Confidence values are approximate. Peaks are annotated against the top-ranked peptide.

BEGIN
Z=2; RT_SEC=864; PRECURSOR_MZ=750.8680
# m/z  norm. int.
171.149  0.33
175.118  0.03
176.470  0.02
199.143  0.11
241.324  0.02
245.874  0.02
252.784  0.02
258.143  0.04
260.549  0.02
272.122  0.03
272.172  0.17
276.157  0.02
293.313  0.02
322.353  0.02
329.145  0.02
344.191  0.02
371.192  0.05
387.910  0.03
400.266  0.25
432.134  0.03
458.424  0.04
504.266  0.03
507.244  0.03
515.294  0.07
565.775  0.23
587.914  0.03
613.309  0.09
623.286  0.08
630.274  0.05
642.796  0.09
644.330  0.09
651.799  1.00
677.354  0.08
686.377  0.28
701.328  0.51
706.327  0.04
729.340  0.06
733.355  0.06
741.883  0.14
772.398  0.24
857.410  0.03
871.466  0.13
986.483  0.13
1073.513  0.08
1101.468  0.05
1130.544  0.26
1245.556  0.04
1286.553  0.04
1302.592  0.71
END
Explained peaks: a2 (171.15) | y1 (175.12) | b2 (199.14) | internal-VGD (272.12) | y2 (272.17) | internal-VGDG (329.15) | b4 (371.19) | y3 (400.27) | y4 (515.29) | y10++ (565.78) | y11++ (623.29) | b7 (630.27) | y12-H2O++ (642.80) | y5 (644.33) | y12++ (651.80) | y13++ (701.33) | b8 (729.34) | y6 (772.40) | b9 (857.41) | y7 (871.47) | y8 (986.48) | y9 (1073.51) | b11 (1101.47) | y10 (1130.54) | y11 (1245.56) | y12 (1302.59)
Best candidate: VVGDGSDVQEDKPR - 99%
Modifications: none; Calculated monoisotopic mass: 1499.7216 Da; Precursor mass error: -0.1 ppm; Share of listed intensity explained: 81%; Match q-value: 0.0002; Observed mass: 1499.721 Da

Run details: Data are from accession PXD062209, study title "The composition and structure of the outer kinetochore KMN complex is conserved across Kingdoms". Source organism: Arabidopsis thaliana. The sample: material: cell suspension culture; extract: GSrhino affinity purification, on-bead digest. The peptides come from proteins digested with trypsin. For these measurements the instrument was Q Exactive.